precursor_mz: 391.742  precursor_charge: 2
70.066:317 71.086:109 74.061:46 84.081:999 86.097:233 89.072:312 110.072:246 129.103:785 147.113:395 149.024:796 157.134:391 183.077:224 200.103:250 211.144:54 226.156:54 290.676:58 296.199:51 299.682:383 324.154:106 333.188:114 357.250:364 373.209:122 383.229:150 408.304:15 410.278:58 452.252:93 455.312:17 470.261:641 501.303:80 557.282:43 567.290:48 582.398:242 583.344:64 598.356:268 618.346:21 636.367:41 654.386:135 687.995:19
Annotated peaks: 70.066: immonium P; 84.081: immonium K-17; 86.097: immonium L/I; 129.103: y1-18; 147.113: y1; 296.199: b3-17; 324.154: internal PPE; 373.209: y3; 383.229: parent-17(2+); 410.278: b4; 452.252: y4-18; 470.261: y4; 583.344: y5; 636.367: b6; 654.386: y6
Putative peptide: KALPPEK
Confidence: 0.99
Modified residues: none
Chemical formula: C36H63N9O10
Monoisotopic mass: 781.4698 Da
Share of listed intensity explained: 50%
Cleavages seen: 5 of 6
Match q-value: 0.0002
Measured neutral mass: 781.469 Da

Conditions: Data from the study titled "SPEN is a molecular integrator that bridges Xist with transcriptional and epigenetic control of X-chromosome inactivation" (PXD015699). Sample source (organism): Mus musculus. Sample details: material: nuclear extract; extract: GFP-trap immunoprecipitate. The sample was digested using trypsin. Note that the data were acquired on Q Exactive HF-X with HCD fragmentation.